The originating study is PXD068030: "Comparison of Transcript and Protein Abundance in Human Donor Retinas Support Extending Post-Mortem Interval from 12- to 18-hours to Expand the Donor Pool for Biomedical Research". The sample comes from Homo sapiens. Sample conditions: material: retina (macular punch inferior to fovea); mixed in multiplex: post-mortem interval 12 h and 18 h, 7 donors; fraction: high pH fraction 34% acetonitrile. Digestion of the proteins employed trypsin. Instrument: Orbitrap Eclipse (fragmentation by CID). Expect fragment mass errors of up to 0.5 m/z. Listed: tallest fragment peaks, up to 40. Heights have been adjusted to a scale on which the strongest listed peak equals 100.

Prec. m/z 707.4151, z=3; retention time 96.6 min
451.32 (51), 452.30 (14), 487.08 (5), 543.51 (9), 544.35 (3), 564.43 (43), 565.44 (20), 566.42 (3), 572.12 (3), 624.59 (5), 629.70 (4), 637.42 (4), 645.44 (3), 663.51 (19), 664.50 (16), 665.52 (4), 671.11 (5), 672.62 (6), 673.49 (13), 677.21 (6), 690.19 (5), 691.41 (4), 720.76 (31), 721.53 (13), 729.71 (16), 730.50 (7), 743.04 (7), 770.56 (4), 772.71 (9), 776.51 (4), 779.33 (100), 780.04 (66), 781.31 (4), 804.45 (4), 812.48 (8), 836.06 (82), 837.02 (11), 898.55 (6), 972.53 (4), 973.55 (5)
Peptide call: (+304.21)-YPYLMLGDSLVLK(+304.21) [99%]
PTMs: a TMTpro tag on the N-terminus and a TMTpro tag on K13
Chemical formula: C88[13C]14H164N16[15N]4O25S
Calculated monoisotopic mass: 2119.2248 Da
Precursor mass error: -0.6 ppm
Intensity explained: 47%
Source protein: Protein O-glucosyltransferase 3 (POGLUT3, Q7Z4H8)
Protein positions: 382-394
Species: Homo sapiens
Precursor neutral mass: 2119.223 Da
Order not fixed by the main ion series: Y1-M5, G7-S9
Matched peaks: {"451.32": "y1", "452.30": "y1 iso1", "543.51": "b6++", "564.43": "y2", "663.51": "y3", "720.76": "b10-H2O++", "729.71": "b10++", "776.51": "y4", "779.33": "b11++", "972.53": "b5"}